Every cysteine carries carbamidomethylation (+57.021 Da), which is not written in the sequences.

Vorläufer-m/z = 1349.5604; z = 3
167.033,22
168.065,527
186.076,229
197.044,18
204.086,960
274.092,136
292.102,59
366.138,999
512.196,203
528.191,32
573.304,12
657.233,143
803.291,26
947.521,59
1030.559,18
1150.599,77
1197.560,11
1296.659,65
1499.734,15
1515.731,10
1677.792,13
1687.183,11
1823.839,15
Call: no reliable match

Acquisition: The protein sample was treated with trypsin for digestion. Fragmentation type: HCD.